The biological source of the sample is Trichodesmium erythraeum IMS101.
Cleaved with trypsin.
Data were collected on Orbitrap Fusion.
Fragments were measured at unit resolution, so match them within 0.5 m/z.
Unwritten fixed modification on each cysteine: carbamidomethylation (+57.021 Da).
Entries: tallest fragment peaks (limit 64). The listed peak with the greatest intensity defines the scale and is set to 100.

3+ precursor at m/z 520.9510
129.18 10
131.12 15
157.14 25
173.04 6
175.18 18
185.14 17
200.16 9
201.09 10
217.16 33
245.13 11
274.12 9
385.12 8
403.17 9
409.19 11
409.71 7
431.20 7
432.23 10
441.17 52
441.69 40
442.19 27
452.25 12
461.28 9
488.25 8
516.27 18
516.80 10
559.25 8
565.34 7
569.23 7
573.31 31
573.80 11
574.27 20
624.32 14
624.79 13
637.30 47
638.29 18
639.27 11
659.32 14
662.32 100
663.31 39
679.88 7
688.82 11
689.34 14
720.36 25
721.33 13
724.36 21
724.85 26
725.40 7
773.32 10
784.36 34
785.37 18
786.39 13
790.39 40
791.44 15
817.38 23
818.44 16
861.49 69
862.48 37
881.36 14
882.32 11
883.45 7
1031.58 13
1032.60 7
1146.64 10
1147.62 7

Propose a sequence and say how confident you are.
- IAETDGIAKPLYNR (99%)

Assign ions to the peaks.
157.14 [a2 or y1-18] | 175.18 [y1] | 185.14 [b2] | 431.20 [y7^2+] | 441.17 [b9-18^2+] | 452.25 [y3] | 488.25 [y8^2+] | 516.27 [y9^2+] | 559.25 [a6] | 565.34 [y4] | 569.23 [b6-18] | 573.80 [y10^2+] | 624.32 [y11^2+] | 637.30 [b12^2+] | 662.32 [y5] | 663.31 [y5 iso1] | 679.88 [y12-18^2+] | 689.34 [y12^2+] | 724.85 [y13^2+] | 790.39 [y6] | 791.44 [y6 iso1] | 861.49 [y7] | 862.48 [y7 iso1] | 1031.58 [y9] | 1032.60 [y9 iso1] | 1146.64 [y10] | 1147.62 [y10 iso1]

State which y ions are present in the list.
y1, y3, y4, y5, y6, y7, y8, y9, y10, y11, y12 and y13.